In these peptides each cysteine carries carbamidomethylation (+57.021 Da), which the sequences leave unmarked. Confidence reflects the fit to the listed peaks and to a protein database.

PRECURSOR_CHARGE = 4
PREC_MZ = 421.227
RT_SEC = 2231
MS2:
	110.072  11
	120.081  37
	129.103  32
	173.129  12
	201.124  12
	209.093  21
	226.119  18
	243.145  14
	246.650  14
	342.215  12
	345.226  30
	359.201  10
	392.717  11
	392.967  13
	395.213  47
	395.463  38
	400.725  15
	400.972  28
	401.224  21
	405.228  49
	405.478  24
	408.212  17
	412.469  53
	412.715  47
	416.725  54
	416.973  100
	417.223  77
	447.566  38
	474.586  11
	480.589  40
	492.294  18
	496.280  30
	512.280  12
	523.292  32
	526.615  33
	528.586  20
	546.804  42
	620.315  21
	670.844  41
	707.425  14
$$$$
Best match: NKVTM(ox)TFHSKFGIR, secure, 99%
Mods: oxidation on M5
Monoisotopic mass: 1680.8770 Da
Intensity explained: 63%
Protein: Cysteine dioxygenase type 1 (CDO1, Q16878)
Observed mass: 1680.879 Da
Identified fragments: 345.226: y3, 492.294: y4, 246.650: y4(2+), 707.425: y6, 496.280: y8(2+), 546.804: y9(2+), 670.844: y11(2+), 447.566: y11(3+), 480.589: y12(3+), 523.292: y13(3+), 392.717: y13(4+), 243.145: b2, 342.215: b3, 226.119: b2-17, 405.228: parent-64(4+), 416.725: parent-18(4+), 416.973: parent-17(4+), 173.129: internal VT-28, 201.124: internal VT, 110.072: immonium H, 120.081: immonium F, 392.967: y13(4+) M+1, 405.478: parent-64(4+) M+1, 417.223: parent-17(4+) M+1

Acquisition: In terms of species, the sample is from Homo sapiens. The proteins were cleaved with trypsin. These are HCD spectra.